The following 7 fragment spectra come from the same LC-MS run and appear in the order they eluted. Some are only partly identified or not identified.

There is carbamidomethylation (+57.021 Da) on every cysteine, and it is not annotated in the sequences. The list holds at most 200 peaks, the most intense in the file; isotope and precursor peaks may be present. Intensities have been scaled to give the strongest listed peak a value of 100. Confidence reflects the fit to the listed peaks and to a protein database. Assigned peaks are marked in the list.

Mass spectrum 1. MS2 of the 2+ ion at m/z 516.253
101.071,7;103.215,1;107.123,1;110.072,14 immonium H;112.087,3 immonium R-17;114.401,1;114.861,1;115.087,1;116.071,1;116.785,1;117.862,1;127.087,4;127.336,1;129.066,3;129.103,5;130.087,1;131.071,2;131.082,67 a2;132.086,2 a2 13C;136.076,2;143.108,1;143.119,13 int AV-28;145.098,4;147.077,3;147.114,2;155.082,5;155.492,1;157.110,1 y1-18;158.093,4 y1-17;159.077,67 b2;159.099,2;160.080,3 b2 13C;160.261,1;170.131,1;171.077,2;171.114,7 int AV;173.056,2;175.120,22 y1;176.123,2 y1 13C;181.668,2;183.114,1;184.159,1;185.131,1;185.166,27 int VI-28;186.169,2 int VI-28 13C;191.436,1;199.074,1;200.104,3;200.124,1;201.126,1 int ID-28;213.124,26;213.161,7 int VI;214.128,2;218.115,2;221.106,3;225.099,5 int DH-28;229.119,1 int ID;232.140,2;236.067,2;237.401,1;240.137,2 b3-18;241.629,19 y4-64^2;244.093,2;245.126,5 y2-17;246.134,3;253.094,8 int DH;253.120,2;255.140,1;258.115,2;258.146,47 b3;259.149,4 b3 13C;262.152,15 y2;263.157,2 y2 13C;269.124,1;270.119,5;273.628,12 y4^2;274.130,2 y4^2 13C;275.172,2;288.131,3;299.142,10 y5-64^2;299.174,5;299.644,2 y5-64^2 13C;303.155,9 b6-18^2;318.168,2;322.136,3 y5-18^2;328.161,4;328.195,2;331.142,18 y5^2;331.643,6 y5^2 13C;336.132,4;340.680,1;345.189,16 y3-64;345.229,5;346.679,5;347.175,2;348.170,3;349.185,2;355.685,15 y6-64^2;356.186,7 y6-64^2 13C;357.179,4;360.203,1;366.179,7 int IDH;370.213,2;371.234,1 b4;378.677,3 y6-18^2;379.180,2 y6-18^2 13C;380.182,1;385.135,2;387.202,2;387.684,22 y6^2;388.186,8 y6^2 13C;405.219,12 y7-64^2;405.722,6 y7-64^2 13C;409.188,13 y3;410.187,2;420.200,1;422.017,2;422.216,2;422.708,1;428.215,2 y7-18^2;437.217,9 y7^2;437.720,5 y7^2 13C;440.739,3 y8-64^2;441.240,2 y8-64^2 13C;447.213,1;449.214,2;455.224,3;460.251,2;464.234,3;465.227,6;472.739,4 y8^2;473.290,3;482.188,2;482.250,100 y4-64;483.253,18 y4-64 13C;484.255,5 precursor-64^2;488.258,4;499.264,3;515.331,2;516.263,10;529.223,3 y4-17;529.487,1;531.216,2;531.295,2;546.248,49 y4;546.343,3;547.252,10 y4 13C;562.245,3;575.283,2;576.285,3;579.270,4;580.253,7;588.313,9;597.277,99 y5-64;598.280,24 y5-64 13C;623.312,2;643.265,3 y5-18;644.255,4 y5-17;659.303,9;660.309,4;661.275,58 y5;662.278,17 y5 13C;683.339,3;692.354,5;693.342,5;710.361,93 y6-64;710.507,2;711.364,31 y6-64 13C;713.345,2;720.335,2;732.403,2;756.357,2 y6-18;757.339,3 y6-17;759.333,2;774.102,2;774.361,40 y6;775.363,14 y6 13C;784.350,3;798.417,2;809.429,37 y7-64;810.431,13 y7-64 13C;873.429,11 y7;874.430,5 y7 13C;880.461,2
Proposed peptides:
#1 SAVIDHM[+15.9949]SR, probability 0.99
Modified residues: oxidation on M7 | Matched intensity: 79%

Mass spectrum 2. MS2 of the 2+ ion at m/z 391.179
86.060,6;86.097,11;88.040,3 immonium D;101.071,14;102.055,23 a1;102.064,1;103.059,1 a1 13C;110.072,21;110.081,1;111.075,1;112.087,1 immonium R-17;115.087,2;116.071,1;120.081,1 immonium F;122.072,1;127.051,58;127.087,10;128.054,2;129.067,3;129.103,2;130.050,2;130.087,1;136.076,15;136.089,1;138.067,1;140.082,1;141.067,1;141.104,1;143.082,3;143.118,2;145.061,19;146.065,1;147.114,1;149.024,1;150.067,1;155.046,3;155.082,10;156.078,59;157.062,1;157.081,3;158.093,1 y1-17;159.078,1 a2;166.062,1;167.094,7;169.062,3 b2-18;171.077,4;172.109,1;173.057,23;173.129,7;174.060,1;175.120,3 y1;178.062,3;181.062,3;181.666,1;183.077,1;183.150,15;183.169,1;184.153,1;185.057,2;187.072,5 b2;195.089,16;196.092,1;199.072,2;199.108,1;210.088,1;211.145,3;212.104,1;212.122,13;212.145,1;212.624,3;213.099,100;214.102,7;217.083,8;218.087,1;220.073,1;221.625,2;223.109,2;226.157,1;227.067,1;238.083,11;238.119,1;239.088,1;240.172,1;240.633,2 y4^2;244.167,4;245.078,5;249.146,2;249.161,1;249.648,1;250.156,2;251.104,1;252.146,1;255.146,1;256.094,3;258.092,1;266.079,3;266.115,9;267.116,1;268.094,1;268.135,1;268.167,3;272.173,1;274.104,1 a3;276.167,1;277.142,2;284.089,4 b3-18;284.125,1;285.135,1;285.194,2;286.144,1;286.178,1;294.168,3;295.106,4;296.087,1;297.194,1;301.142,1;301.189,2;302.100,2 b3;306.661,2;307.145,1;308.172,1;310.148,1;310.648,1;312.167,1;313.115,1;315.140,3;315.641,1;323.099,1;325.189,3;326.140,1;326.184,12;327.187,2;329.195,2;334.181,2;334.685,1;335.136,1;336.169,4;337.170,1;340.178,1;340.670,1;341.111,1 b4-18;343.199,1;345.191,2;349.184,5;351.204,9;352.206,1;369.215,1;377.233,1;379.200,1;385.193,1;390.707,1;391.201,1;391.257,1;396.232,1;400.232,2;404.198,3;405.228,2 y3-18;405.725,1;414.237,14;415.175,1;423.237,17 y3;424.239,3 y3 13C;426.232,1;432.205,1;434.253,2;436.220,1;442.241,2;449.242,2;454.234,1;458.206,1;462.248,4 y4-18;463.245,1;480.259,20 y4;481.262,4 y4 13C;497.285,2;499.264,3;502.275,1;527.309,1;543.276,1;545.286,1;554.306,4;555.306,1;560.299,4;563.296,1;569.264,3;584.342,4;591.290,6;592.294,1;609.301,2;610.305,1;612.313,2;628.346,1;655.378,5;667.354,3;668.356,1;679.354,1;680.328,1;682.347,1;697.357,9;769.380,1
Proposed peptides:
#1 EGDGTFR, probability 0.60

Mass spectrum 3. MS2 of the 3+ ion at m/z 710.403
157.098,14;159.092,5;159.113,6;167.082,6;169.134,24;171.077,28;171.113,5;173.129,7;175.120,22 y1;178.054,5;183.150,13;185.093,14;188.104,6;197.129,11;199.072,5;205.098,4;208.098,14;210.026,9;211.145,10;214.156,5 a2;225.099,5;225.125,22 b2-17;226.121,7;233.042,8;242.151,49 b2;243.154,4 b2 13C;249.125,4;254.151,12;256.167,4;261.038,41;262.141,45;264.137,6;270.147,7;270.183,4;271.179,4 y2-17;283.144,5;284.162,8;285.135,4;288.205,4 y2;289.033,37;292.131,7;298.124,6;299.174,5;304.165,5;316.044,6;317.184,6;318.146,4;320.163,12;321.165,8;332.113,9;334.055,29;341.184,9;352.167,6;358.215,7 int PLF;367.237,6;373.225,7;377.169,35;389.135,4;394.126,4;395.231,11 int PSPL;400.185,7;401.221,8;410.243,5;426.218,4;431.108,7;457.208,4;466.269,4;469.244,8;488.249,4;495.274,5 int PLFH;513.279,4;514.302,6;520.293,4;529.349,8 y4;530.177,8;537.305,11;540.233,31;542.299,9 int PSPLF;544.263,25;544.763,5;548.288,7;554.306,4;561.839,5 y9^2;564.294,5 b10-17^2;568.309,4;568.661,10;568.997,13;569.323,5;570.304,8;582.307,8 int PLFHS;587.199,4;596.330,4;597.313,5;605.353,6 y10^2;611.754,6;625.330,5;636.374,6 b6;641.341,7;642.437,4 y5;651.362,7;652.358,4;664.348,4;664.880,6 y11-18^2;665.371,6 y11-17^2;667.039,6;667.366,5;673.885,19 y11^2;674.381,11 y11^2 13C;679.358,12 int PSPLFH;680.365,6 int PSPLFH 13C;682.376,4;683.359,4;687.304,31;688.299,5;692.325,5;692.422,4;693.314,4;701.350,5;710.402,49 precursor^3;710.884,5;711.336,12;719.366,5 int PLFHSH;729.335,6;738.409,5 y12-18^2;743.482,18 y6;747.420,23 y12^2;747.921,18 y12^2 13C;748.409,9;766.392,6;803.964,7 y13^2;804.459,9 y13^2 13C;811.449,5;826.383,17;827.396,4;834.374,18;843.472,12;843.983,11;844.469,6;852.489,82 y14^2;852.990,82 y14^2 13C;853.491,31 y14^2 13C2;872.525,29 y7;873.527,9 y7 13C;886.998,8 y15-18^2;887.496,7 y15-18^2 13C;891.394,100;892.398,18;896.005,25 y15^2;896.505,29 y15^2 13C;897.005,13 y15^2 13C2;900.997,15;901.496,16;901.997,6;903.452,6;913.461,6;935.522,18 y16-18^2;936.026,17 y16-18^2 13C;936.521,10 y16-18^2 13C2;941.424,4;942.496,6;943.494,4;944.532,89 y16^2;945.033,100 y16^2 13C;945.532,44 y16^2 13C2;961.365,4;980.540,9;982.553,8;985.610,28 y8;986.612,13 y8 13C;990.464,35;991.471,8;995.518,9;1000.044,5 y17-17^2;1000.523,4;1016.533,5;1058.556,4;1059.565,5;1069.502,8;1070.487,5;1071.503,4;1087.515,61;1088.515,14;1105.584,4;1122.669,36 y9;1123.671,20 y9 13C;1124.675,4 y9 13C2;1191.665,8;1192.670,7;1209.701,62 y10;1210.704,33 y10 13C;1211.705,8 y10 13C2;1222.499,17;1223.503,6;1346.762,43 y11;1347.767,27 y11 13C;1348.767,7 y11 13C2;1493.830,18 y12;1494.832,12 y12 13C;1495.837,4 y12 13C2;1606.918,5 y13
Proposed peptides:
#1 LQPSPLFHSHLETLQLLR, probability 0.99
Modified residues: none | Matched intensity: 48%

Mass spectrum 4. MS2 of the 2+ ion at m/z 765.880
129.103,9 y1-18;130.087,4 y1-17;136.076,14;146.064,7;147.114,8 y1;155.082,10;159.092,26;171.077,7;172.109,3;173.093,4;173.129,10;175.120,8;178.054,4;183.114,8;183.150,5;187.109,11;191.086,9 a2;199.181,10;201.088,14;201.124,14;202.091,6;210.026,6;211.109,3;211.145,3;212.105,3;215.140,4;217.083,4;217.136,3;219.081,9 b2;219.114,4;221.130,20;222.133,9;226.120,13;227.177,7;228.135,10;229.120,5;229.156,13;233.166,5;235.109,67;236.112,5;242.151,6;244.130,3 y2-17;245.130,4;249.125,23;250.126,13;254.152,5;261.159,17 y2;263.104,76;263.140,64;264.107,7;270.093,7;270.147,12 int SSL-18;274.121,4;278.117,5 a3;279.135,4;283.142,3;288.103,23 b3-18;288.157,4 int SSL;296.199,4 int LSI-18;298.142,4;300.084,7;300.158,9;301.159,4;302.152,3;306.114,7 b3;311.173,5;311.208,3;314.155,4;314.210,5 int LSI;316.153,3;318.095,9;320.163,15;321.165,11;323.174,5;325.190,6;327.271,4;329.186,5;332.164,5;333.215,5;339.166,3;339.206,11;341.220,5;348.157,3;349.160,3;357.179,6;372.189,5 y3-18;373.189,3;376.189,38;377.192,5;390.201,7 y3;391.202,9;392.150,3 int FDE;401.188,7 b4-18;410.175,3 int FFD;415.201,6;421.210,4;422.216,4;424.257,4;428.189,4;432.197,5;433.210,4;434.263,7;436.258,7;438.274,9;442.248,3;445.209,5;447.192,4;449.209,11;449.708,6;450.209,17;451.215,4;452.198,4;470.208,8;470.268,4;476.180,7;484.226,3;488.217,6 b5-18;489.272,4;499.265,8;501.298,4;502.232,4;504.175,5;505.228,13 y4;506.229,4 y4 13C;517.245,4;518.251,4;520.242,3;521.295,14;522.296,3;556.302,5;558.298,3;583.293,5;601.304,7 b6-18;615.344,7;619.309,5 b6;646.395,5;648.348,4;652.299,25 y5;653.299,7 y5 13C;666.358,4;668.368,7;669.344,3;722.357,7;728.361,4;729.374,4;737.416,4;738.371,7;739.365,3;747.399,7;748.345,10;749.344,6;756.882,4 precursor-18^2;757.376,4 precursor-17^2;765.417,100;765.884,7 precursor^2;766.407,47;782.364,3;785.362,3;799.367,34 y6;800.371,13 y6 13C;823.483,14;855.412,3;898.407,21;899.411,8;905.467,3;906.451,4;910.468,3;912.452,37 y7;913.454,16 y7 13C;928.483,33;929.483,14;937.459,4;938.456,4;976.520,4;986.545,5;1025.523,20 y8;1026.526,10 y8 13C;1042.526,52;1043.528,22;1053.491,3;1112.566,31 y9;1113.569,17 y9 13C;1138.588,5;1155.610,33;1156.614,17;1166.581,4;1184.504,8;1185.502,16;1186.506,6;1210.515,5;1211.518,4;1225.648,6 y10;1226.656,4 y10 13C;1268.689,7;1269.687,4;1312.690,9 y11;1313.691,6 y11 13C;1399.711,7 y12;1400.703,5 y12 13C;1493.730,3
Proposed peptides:
#1 MSSLSILFFDENK, probability 0.99
Modified residues: none | Matched intensity: 23%
Likely also present: DFLLNYPFSTSVK, 2+, precursor 765.90. Ions: b2 263.104, y3 333.215, b3 376.189, y4 434.263, b4 489.272, y5 521.295, y6 668.368, y7 765.417, y8 928.483, y9 1042.526, y10 1155.610, y11 1268.689

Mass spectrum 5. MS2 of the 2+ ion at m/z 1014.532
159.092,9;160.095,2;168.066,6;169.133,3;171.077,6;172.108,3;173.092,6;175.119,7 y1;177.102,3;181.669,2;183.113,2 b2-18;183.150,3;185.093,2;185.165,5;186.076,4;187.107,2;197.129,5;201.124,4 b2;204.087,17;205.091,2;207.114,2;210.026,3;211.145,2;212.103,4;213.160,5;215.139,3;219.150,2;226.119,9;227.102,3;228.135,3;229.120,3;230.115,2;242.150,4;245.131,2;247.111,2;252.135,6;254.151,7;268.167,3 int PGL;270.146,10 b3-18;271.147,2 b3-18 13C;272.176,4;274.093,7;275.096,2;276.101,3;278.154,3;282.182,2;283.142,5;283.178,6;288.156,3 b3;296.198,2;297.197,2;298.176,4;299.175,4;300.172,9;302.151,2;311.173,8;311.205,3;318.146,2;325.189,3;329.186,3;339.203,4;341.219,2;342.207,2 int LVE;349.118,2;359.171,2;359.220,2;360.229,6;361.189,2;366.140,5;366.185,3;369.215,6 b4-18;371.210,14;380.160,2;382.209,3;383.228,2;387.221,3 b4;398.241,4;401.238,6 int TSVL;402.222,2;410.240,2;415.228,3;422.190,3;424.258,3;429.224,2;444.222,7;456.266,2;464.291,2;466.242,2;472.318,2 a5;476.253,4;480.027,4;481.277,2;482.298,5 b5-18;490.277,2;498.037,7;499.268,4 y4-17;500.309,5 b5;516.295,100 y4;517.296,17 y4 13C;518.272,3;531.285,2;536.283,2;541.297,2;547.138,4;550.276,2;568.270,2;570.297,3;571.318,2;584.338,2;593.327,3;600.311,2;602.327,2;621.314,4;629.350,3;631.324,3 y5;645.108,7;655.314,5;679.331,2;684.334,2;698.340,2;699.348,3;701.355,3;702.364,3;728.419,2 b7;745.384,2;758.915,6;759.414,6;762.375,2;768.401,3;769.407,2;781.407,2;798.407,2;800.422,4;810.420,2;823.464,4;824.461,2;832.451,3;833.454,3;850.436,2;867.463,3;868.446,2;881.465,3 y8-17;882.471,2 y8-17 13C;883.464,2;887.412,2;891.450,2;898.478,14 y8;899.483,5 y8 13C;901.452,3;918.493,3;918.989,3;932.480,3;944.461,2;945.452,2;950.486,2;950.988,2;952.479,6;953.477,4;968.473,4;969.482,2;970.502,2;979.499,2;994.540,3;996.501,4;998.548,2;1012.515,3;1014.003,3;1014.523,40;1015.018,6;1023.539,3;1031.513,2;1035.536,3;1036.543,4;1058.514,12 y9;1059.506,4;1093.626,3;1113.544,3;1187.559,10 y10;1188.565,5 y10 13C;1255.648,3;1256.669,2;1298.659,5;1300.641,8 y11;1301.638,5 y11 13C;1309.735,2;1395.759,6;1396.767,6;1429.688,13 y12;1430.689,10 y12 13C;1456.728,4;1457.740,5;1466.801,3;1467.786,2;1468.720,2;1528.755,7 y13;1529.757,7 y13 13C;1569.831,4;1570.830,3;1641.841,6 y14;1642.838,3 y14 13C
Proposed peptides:
#1 VTSVLVELECPGLDPPFR, probability 0.99
Modified residues: only the fixed ones | Matched intensity: 33%

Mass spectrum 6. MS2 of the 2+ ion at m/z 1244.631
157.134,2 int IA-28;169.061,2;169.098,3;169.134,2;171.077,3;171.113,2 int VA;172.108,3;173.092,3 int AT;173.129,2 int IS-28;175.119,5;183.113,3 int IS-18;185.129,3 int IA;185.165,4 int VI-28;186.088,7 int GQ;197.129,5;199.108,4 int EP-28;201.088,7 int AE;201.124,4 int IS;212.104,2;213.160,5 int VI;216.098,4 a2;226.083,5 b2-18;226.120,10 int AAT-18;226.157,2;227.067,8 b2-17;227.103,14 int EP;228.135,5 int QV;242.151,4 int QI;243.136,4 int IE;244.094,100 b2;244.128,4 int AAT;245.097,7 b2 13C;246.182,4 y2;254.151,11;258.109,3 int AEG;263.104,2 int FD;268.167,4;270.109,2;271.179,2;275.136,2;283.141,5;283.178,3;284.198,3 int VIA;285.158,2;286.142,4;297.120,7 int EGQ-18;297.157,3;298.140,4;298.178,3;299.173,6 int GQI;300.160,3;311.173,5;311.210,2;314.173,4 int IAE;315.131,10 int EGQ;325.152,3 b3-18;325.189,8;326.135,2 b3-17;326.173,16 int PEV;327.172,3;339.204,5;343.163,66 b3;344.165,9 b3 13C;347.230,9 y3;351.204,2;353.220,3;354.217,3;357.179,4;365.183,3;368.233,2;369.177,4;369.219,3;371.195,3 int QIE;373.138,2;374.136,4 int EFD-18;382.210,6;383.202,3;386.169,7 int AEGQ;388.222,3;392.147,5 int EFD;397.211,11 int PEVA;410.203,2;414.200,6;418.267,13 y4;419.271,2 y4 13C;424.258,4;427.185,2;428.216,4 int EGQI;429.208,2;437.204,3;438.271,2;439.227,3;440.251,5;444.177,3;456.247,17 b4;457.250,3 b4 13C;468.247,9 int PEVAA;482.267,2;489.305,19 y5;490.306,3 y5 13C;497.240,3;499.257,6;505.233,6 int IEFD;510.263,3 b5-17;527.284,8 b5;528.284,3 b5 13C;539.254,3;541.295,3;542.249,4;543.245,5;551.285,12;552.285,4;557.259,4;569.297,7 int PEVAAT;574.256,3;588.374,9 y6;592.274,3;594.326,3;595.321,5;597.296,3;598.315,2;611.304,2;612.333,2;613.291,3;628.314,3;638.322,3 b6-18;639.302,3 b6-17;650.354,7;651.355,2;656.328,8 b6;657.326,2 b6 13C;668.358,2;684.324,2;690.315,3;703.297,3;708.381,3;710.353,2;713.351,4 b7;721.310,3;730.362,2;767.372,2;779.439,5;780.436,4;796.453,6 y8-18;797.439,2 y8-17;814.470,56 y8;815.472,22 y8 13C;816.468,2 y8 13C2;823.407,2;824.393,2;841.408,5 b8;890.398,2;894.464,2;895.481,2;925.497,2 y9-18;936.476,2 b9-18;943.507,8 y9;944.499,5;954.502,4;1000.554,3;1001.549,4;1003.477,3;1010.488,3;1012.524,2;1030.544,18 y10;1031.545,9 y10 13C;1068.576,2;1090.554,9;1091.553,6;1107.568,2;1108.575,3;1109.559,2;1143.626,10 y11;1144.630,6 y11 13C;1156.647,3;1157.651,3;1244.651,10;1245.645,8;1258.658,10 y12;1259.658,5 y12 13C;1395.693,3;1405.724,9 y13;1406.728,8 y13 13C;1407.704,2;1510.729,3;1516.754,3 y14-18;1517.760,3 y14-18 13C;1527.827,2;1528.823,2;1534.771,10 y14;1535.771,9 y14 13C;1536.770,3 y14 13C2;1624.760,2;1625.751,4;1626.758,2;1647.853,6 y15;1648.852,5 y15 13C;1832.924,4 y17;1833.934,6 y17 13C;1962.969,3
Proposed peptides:
#1 DQVIAEGQIEFDISEPEVAATVK, probability 0.99
Modified residues: none | Matched intensity: 65%

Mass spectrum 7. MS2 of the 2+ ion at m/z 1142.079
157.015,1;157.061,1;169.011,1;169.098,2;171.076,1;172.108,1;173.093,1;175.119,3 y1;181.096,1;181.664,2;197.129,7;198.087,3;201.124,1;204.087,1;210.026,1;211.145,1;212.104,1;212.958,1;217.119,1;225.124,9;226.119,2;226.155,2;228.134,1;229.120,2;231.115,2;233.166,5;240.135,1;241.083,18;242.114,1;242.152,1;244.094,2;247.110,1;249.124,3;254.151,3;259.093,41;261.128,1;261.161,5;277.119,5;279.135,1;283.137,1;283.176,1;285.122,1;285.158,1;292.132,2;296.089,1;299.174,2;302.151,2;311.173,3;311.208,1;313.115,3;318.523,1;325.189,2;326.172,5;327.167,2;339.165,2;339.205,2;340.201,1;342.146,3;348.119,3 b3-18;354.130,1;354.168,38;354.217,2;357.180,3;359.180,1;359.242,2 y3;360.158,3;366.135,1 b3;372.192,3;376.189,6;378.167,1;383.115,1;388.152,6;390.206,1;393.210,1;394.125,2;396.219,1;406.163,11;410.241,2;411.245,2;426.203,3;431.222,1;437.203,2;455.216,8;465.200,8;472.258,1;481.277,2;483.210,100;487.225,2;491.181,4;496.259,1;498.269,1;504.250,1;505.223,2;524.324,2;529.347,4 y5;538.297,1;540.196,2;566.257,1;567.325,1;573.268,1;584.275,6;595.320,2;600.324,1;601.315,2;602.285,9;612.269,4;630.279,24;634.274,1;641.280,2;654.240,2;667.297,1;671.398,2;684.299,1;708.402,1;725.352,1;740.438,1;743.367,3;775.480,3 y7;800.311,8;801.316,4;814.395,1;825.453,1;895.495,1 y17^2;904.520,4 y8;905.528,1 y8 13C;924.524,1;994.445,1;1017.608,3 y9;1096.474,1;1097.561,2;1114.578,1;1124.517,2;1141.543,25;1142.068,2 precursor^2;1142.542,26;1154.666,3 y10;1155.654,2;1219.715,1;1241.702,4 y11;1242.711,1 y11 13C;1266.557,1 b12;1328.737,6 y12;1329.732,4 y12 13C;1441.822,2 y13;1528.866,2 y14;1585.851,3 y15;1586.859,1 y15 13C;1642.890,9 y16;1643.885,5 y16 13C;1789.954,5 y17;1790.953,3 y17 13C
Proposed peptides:
#1 DSYQFGGSLSSHLEFVGILAR, probability 0.90
Modified residues: none | Matched intensity: 12%

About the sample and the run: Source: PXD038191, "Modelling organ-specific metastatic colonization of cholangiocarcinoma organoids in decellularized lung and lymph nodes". The sample was taken from Homo sapiens. The sample: material: decellularized lung tissue. Digestion protease: trypsin. Mass spectrometer Orbitrap Fusion Lumos, fragmentation HCD.